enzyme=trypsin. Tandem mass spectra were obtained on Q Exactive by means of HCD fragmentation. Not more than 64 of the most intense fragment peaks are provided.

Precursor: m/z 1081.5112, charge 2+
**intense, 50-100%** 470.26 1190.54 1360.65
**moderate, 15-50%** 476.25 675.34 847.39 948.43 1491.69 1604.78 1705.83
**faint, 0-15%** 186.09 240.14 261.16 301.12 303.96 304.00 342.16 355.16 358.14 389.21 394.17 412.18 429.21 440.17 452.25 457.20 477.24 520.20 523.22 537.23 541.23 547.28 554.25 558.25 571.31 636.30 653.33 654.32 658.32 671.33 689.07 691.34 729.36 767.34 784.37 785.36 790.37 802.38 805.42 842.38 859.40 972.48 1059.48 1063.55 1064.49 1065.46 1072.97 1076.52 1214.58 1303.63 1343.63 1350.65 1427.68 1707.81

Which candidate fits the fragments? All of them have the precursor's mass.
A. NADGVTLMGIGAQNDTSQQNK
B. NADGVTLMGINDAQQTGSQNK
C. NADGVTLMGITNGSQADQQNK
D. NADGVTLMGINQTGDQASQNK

Selected: D, NADGVTLMGINQTGDQASQNK.

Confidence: 99%
Fragment annotation:
ion	m/z
b2	186.09
y2	261.16
b3	301.12
b4	358.14
y3	389.21
a5	429.21
b5-17	440.17
b5	457.20
y4	476.25
b6-17	541.23
y5	547.28
b6	558.25
b7-18	653.33
b7-17	654.32
y6-17	658.32
b7	671.33
y6	675.34
b8-18	784.37
b8-17	785.36
y7	790.37
b8	802.38
b9-17	842.38
y8	847.39
b9	859.40
y9	948.43
b10	972.48
y10-17	1059.48
y11	1190.54
b12	1214.58
y12	1303.63
y13-17	1343.63
y13	1360.65
y14	1491.69
y15	1604.78
y16	1705.83